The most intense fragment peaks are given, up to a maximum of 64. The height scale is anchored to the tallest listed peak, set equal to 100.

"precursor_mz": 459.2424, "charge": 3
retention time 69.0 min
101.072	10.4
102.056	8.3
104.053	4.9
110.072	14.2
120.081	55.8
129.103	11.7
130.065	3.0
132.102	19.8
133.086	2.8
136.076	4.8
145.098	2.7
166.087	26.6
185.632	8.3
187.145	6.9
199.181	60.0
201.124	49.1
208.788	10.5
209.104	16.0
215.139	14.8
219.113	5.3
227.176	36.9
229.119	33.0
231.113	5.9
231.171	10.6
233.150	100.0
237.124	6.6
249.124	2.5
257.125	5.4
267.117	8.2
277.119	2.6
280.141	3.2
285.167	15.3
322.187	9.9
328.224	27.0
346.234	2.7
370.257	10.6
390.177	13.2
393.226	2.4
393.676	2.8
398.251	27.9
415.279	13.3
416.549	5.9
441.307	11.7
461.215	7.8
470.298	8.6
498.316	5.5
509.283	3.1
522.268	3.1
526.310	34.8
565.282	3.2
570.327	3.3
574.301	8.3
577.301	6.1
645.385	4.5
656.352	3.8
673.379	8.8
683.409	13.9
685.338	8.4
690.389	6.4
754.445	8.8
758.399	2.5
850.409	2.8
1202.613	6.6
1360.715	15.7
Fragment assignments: 101.072 is immonium Q, 102.056 is immonium E, 110.072 is immonium H, 120.081 is immonium F, 136.076 is immonium Y, 231.113 is y4++, 280.141 is int(AHA), 285.167 is b2, 322.187 is int(IAH), 370.257 is a3, 390.177 is y3, 393.226 is int(IAHA), 398.251 is b3, 461.215 is y4, 498.316 is a4, 509.283 is b4-NH3, 526.310 is b4, 574.301 is y5, 645.385 is a5, 656.352 is b5-NH3, 673.379 is b5, 850.409 is y7
Suggested sequence: RQIQFEIAHAY [99%]
From protein: KIF-binding protein (KIFBP, Q96EK5)
Location: 471-481
Organism: Homo sapiens
Measured neutral mass: 1374.705 Da

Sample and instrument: The sample was sourced from Homo sapiens. These are peptides measured without any protease digest. Mass spectrometer used: Q Exactive HF.